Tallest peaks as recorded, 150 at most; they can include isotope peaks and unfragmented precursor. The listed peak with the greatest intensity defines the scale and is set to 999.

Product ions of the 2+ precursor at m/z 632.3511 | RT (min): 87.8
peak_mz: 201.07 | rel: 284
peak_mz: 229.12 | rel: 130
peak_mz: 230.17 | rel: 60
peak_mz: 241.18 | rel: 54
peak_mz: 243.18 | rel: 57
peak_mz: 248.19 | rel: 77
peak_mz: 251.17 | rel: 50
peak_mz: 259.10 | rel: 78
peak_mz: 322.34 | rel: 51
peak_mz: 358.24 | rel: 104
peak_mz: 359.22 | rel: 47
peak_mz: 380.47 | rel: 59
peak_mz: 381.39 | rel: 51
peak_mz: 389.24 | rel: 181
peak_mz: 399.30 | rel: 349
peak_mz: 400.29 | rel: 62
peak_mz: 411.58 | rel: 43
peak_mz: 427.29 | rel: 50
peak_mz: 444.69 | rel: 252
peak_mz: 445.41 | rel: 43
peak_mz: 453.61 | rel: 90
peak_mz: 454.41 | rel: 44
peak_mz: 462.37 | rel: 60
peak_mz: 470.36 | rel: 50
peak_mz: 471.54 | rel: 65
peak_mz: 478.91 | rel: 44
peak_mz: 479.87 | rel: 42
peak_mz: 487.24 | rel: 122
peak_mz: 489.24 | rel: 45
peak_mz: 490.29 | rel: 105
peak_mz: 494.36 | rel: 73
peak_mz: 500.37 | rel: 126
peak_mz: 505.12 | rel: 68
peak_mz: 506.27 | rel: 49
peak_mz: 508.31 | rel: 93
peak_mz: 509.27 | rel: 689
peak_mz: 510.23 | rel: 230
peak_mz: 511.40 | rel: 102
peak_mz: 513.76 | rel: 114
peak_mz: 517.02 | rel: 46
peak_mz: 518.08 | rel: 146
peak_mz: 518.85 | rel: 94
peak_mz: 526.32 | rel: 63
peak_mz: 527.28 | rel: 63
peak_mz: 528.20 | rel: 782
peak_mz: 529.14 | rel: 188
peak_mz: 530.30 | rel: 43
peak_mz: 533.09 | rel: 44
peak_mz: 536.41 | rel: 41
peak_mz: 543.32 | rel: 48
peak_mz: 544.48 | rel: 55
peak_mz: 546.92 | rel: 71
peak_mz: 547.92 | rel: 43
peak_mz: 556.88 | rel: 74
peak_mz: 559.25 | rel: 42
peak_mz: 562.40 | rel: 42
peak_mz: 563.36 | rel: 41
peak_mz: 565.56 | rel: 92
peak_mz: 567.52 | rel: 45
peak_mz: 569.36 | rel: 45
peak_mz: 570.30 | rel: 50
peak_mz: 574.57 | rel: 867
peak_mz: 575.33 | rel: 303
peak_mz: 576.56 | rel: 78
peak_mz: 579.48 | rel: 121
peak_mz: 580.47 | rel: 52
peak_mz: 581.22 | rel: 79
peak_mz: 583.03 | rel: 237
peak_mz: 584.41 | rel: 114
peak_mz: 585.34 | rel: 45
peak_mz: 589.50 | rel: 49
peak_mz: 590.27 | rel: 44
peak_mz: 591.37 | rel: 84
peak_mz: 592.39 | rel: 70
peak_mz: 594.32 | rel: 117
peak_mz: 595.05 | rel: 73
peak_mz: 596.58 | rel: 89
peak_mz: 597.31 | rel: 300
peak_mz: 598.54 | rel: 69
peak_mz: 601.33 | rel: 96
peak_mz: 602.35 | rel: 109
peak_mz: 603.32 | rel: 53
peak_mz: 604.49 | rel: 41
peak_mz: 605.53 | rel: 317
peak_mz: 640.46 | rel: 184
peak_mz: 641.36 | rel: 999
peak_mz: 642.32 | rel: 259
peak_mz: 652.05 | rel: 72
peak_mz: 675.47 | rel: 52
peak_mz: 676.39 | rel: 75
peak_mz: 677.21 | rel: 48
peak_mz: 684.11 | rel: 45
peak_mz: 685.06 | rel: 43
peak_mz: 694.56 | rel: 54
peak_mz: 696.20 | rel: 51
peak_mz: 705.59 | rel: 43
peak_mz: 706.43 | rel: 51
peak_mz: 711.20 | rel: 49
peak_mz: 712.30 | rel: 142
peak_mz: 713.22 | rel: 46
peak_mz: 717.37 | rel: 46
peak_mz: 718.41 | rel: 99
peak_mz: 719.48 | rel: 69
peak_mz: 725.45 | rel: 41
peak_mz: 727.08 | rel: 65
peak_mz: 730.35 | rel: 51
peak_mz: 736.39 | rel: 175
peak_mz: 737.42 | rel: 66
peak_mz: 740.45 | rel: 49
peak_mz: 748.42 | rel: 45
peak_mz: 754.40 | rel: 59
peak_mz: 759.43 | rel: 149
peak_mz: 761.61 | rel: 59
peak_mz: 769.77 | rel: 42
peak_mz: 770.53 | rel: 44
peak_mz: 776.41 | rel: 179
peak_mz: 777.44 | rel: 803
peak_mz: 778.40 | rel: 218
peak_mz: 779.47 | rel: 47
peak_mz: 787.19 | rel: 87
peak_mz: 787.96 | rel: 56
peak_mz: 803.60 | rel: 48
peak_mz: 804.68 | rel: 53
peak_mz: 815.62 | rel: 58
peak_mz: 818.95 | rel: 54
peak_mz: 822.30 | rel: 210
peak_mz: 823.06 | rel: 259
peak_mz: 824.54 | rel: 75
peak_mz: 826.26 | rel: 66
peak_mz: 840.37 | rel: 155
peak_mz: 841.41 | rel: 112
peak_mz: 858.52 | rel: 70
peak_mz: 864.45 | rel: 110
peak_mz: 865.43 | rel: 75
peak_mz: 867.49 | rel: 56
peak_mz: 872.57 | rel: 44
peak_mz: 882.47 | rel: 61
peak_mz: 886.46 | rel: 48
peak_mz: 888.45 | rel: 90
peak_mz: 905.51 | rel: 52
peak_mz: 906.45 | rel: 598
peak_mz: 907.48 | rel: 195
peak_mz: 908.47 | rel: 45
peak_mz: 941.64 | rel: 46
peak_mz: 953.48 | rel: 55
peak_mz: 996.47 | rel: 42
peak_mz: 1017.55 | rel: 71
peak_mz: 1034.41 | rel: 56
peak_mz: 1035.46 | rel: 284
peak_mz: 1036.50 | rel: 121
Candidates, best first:
* DLEEK[Label:13C(6)15N(2)]LETLR[Label:13C(6)15N(4)]	high, 99%
Modified residues: a heavy SILAC label on K5 and a heavy SILAC label on R10
Calculated monoisotopic mass: 1262.6837 Da
Error: +3.1 ppm
Explained intensity: 40%
Cleavages seen: 6 of 9
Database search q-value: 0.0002
Protein: Dynactin subunit 1 (DCTN1, Q14203)
Position in protein: 226-235
Organism: Homo sapiens
Precursor neutral mass: 1262.688 Da
Residues whose order the peaks leave open: D1-L2, T8-R10
Peak annotations:
  399.30 y3
  528.20 y4
  641.36 y5
  777.44 y6
  389.24 y6++
  906.45 y7
  1035.46 y8
  229.12 b2
  358.24 b3
  487.24 b4
  736.39 b6
  759.43 y6-H2O
  888.45 y7-H2O
  1017.55 y8-H2O
  509.27 y8-H2O++
  718.41 b6-H2O
  201.07 a2
  400.29 y3 M+1
  529.14 y4 M+1
  642.32 y5 M+1
  737.42 b6 M+1
  778.40 y6 M+1
  907.48 y7 M+1
  1036.50 y8 M+1

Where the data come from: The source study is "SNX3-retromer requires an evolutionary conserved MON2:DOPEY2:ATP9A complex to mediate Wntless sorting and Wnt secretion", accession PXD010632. Organism(s): Homo sapiens. Sample details: strain: RPE-1; material: cell lysate; extract: GFP nanotrap immunoprecipitation; silac channels: GFP (light), GFP-SNX3 (medium), GFP-SNX12 (heavy). Proteolytic enzyme: trypsin. Instrument used: LTQ Orbitrap Velos. Fragmentation used: CID. Fragment tolerance: 0.5 m/z.